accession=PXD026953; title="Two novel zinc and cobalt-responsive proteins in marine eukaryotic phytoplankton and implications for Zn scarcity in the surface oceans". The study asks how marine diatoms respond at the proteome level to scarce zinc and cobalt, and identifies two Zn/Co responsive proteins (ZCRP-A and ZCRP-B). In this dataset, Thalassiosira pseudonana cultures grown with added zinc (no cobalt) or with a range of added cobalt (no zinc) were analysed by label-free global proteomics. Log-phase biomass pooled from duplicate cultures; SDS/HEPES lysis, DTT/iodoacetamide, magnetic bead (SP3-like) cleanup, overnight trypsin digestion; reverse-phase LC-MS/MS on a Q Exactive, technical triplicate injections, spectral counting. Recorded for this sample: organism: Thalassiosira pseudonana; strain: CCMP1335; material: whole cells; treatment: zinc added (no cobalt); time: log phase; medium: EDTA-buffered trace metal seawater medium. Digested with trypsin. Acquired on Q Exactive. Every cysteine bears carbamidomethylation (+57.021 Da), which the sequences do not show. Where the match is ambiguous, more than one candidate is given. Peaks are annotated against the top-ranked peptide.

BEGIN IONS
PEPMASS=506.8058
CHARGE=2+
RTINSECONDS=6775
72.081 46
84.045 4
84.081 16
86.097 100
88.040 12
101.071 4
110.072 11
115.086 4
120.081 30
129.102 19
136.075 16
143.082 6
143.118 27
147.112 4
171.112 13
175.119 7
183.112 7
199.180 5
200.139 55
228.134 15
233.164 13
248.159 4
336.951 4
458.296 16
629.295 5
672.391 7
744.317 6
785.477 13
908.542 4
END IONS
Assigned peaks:
86.097  Imm-L/I
200.139  a2
72.081  Imm-V
129.102  y1-H2O
84.081  Imm-K-NH3
458.296  y4
228.134  b2
785.477  y7
88.040  Imm-D
672.391  y6
248.159  y2
147.112  y1
Best match: NLIDVPITK [98%]
Molecular formula: C46H81N11O14 | Precursor error: +0.6 ppm | Matched intensity: 65% | Backbone bonds with an ion: 5 of 8 | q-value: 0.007 | From protein: Small ribosomal subunit protein uS5c (rps5, A0T0Y9) | Protein positions: 85-93 | Measured neutral mass: 1011.597 Da | Residues the ladder does not order: N1-L2, D4-V5, P6-I7